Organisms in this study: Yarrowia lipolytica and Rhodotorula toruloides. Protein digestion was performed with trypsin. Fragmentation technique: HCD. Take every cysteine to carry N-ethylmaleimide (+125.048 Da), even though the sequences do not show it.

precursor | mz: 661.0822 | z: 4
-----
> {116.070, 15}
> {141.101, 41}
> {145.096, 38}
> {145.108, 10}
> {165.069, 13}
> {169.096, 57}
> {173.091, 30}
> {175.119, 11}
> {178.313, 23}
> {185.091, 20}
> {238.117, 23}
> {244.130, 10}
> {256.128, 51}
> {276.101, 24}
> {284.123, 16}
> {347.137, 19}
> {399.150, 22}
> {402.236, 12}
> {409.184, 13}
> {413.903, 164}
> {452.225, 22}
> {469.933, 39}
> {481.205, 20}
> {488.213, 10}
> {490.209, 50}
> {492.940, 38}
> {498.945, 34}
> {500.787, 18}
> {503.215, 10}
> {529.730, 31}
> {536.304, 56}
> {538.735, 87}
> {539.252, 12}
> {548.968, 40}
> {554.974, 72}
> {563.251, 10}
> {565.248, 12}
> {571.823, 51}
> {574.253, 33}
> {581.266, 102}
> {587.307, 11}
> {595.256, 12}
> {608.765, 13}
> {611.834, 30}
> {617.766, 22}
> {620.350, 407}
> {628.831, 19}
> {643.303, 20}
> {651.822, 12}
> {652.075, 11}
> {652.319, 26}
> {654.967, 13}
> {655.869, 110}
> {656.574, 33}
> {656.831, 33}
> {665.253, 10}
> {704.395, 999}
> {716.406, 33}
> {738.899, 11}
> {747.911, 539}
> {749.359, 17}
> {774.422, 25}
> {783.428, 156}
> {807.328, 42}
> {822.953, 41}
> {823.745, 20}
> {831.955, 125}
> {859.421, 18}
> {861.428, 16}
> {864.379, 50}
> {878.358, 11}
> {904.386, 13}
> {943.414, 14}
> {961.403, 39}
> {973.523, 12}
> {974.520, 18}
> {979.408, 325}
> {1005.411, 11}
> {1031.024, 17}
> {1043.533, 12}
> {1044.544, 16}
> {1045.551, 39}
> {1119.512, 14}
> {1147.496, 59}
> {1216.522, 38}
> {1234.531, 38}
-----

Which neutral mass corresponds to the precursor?
(m/z − 1.00728) × 4 = 2640.300 Da.

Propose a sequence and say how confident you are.
TAAAHEPADDPASPAPAAAGRPPLFSR (very high, 99%)

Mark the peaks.
704.395: y(14)++ | 747.911: y(15)++ | 620.350: y(12)++ | 979.408: b(10)+ | 413.903: y(12)+++ | 783.428: y(16)++ | 831.955: y(17)++ | 655.869: y(13)++ | 581.266: b(6)+ | 538.735: b(11)++ | 554.974: y(17)+++ | 1147.496: b(12)+ | 169.096: int(PA) | 536.304: y(10)++ | 571.823: y(11)++ | 256.128: int(PAS) | 490.209: b(10)++ | 864.379: b(9)+ | 822.953: y(17)-H2O++ | 141.101: int(PA-CO) | 469.933: y(14)+++ | 961.403: b(10)-H2O+ | 145.096: a(2)+ | 1234.531: b(13)+ | 1216.522: b(13)-H2O+ | 498.945: y(15)+++ | 656.831: parent-NH3++++ | 656.574: parent-H2O++++ | 574.253: b(12)++ | 716.406: y(6)+ | 529.730: b(11)-H2O++ | 611.834: y(12)-NH3++ | 173.091: b(2)+ | 774.422: y(16)-H2O++ | 238.117: int(PAS-H2O) | 452.225: b(5)+ | 399.150: int(PADD) | 617.766: b(13)++ | 185.091: int(SP) | 823.745: y(25)+++ | 481.205: b(10)-H2O++ | 500.787: y(9)++ | 749.359: b(8)+ | 1031.024: y(21)++ | 284.123: int(PAD) | 409.184: int(AAHE) | 608.765: b(13)-H2O++ | 565.248: b(12)-H2O++ | 738.899: y(15)-H2O++ | 175.119: y(1)+ | 244.130: b(3)+ | 563.251: b(6)-H2O+

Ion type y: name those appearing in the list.
y1, y6, y9, y10, y11, y12, y13, y14, y15, y16, y17, y21 and y25.

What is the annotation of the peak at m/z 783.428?
m/z: 783.428 | Ion: y(16)++ | Description: the last 16 residues (ASPAPAAAGRPPLFSR), charge 2+